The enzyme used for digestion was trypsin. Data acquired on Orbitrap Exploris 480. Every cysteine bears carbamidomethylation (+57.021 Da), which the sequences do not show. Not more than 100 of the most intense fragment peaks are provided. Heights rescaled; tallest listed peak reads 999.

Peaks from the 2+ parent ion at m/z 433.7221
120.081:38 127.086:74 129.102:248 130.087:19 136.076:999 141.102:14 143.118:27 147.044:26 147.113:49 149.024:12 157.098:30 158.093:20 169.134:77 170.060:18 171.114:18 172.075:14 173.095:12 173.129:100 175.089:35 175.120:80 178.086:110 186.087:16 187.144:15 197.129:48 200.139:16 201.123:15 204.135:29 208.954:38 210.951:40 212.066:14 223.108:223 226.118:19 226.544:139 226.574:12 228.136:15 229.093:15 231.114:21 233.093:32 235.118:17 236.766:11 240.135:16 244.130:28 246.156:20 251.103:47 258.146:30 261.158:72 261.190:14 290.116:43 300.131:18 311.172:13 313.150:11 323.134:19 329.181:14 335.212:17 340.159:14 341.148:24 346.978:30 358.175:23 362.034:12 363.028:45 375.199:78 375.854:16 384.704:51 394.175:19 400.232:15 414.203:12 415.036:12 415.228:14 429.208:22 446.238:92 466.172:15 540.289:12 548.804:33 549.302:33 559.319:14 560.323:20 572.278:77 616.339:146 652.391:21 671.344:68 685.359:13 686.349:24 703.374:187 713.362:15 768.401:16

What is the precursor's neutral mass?
In daltons, 865.430, from (m/z − 1.00728) × 2.

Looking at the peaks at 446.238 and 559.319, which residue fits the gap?
It works out to 113.081, which fits leucine or isoleucine (L/I) (residue mass 113.084).

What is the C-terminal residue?
The residue is lysine (K).

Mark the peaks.
147.113 → y1
261.158 → y2
375.199 → y3
446.238 → y4
559.319 → y5
616.339 → y6
703.374 → y7
251.103 → b2
129.102 → y1-H2O
130.087 → y1-NH3
244.130 → y2-NH3
358.175 → y3-NH3
429.208 → y4-NH3
685.359 → y7-H2O
686.349 → y7-NH3
233.093 → b2-H2O
290.116 → b3-H2O
223.108 → a2
143.118 → int. GL-CO
158.093 → int. AN-CO
171.114 → int. GL
186.087 → int. AN
229.093 → int. NN
240.135 → int. SGL-H2O
258.146 → int. SGL
300.131 → int. ANN
329.181 → int. SGLA
136.076 → immonium Y

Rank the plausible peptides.
YSGLANNK
Reliability: 0.99
Probable co-eluting peptide: VPVGDQPR, 2+, precursor 434.24. Ions: y1 175.120, b2 197.129, y3 400.232, y5 572.278, y6 671.344, y7 768.401